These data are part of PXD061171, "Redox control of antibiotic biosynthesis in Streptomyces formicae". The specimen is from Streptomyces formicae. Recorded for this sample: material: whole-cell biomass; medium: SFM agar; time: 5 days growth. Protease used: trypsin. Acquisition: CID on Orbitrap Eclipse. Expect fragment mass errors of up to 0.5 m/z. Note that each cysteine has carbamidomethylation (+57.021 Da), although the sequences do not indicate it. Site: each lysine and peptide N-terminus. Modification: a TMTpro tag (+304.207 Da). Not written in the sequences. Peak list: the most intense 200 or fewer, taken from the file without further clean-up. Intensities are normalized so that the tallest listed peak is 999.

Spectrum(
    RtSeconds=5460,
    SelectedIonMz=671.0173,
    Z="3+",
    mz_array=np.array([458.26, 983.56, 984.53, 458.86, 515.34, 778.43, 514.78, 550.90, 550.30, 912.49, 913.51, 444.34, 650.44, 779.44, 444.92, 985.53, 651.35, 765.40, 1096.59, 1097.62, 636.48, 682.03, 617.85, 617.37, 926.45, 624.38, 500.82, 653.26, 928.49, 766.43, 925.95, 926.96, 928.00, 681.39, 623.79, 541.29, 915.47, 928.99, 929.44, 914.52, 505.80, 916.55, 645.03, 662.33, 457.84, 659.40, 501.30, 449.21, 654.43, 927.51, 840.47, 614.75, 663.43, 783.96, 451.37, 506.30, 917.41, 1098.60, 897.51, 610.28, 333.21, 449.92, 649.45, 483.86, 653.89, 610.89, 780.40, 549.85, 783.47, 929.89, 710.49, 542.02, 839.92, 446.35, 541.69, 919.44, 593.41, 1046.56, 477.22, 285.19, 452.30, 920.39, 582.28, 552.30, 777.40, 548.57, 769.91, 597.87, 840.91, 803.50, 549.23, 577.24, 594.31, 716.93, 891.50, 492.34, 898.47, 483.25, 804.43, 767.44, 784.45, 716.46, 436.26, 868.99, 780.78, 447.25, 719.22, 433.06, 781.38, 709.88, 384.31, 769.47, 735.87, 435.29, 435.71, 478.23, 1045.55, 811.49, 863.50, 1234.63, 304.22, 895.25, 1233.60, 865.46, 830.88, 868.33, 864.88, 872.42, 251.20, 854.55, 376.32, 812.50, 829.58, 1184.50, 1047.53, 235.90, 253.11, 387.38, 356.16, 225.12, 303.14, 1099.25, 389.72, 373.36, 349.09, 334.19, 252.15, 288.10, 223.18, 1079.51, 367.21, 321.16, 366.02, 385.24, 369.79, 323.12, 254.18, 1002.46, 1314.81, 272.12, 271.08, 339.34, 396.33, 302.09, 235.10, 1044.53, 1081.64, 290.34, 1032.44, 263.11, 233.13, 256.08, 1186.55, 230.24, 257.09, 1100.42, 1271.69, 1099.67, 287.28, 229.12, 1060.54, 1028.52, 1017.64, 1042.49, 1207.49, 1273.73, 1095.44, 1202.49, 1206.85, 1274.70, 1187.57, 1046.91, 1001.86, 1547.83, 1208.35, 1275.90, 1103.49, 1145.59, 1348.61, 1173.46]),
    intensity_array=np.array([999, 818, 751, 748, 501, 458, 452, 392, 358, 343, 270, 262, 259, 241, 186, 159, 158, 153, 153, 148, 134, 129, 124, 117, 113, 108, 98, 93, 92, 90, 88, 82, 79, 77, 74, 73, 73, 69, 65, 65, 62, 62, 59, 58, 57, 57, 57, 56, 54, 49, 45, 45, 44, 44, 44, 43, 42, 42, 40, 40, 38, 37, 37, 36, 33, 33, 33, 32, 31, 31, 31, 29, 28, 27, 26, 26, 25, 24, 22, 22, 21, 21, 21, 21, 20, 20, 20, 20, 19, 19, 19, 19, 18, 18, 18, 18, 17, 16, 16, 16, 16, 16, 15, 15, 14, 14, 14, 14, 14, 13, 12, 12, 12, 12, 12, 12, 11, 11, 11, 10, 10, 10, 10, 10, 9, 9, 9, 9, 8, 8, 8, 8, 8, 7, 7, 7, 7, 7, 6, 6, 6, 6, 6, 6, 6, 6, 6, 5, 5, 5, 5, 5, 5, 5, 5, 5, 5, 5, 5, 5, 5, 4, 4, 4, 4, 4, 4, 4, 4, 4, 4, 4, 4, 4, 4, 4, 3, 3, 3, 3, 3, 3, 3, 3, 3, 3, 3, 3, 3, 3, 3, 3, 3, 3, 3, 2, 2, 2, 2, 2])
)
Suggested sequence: TAWDHIAFDGFLGTR, probability 99%
Theoretical neutral mass: 2010.0284 Da | Precursor mass error: +0.8 ppm | Intensity explained: 40% | Backbone bonds with an ion: 10 of 14 | Precursor neutral mass: 2010.030 Da | Order taken from the database: T1-A2, W3-D4, G13-R15
Annotated peaks:
b5++ 458.26
y9+ 983.56
b4+ 778.43
b6++ 514.78
b7++ 550.30
y8+ 912.49
y6+ 650.44
b4+ isotope 779.44
y7+ 765.40
y10+ 1096.59
y11++ 617.37
y7+ isotope 766.43
b9++ 681.39
b8++ 623.79
b5+ 915.47
b5-H2O+ 897.51
y3+ 333.21
b11++ 783.47
b12++ 839.92
y4+ 446.35
y5+ 593.41
b2+ 477.22
b5-H2O+ isotope 898.47